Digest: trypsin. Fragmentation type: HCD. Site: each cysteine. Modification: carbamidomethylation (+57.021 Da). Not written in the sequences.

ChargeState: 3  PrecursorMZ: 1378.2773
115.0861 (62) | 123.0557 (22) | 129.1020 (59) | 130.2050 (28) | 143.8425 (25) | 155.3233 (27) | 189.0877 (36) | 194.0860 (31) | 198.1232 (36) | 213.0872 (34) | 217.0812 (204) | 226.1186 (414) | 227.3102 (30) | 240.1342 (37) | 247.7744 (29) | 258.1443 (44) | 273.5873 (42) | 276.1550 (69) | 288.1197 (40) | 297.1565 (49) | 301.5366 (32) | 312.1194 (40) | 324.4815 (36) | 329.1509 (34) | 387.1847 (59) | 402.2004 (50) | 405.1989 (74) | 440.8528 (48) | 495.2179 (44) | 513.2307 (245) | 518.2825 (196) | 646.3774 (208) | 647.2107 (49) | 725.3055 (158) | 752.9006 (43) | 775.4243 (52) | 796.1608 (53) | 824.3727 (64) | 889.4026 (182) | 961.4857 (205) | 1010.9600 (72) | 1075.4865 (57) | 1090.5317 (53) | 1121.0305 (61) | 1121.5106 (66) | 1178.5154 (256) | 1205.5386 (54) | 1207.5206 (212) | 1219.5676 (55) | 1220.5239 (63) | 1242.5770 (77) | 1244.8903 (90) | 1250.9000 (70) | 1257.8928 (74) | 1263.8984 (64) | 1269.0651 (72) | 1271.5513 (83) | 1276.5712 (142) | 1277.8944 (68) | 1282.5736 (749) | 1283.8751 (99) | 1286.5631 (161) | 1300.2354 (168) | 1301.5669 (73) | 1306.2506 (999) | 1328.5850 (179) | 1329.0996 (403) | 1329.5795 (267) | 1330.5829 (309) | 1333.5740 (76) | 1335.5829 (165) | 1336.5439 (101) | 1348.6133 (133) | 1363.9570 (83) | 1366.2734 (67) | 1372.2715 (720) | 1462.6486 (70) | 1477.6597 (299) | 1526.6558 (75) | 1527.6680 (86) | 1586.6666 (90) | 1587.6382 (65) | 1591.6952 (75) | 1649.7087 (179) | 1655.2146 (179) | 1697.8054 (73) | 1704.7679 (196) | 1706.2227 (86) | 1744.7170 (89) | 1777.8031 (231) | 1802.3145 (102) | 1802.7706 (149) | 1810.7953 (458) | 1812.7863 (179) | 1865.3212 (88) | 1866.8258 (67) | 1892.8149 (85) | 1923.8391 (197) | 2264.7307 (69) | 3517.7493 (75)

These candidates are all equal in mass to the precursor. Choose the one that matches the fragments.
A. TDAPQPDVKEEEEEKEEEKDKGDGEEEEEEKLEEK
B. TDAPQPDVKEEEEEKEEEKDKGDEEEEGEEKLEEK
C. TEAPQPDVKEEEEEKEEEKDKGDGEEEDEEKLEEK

B, sequence TDAPQPDVKEEEEEKEEEKDKGDEEEEGEEKLEEK.

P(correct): 99%
Fragment annotation: 276.1550 y2+, 405.1989 y3+, 518.2825 y4+, 646.3774 y5+, 775.4243 y6+, 961.4857 y8+, 1090.5317 y9+, 1219.5676 y10+, 1348.6133 y11+, 1477.6597 y12+, 1649.7087 y14+, 1777.8031 y15+, 889.4026 y15++, 1892.8149 y16+, 1010.9600 y17++, 1075.4865 y18++, 1526.6558 y25++, 1655.2146 y27++, 1704.7679 y28++, 1810.7953 y30++, 1282.5736 y32+++, 1306.2506 y33+++, 217.0812 b2+, 288.1197 b3+, 513.2307 b5+, 725.3055 b7+, 824.3727 b8+, 1178.5154 b20++, 1242.5770 b21++, 1328.5850 b23++, 1586.6666 b27++, 129.1020 y1-H2O+, 258.1443 y2-H2O+, 387.1847 y3-H2O+, 1330.5829 y11-H2O+, 1802.3145 y30-NH3++, 495.2179 b5-H2O+, 189.0877 a2+, 1372.2715 precursor-H2O+++, 198.1232 internal PQ-CO, 213.0872 internal PD, 226.1186 internal PQ, 297.1565 internal APQ